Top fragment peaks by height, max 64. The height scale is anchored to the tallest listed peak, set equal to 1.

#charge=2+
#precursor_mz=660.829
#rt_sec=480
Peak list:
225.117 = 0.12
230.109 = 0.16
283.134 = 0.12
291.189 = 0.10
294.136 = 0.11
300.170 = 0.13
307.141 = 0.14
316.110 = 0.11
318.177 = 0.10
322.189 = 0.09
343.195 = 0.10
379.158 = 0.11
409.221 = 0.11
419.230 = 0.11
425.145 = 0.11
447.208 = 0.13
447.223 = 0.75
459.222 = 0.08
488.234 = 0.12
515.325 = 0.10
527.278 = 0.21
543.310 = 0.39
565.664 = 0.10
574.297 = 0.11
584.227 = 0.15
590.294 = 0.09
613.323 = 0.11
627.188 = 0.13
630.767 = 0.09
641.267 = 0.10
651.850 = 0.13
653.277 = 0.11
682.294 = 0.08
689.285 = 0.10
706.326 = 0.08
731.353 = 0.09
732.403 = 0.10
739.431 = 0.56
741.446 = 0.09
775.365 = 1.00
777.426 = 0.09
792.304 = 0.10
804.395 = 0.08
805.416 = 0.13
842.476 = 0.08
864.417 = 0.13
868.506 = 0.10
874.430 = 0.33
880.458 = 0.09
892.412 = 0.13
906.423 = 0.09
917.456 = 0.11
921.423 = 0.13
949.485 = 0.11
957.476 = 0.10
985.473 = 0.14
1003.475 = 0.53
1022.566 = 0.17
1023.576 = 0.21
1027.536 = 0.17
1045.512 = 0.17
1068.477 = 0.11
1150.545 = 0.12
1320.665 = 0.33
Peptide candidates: {"(cam)-LFEVGGSPSNTR": 0.85}
Modified residues: carbamidomethylation on the N-terminus
Calculated monoisotopic mass: 1319.6470 Da
Intensity explained: 34%
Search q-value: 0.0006
Source protein: Serine/threonine-protein phosphatase 2B catalytic subunit gamma isoform (Ppp3cc, P48455)
Protein positions: 97-108
Precursor neutral mass: 1319.643 Da
Fragment annotation: 775.365 -> y8; 447.223 -> b3; 1003.475 -> y10; 874.430 -> y9; 1045.512 -> b10; 985.473 -> y10-18; 300.170 -> b2-18; 1150.545 -> y11; 574.297 -> y5; 419.230 -> a3; 318.177 -> b2; 459.222 -> y4-18

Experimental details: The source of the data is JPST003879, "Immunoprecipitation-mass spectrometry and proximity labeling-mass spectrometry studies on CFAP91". The sample analysed here came from Mus musculus. The study asks which proteins interact with or lie close to the radial spoke 3 protein CFAP91 in mouse testis and sperm. Testis lysates from wild-type mice and from Cfap91 knockout mice rescued with a CFAP91-BioID2-3xFLAG transgene were immunoprecipitated with anti-FLAG. Sperm from the same genotypes were biotin-labelled and streptavidin pull-downs were analysed by LC-MS/MS. The sample: method: nanoLC-MS/MS, timsTOF Pro. The protease used was trypsin.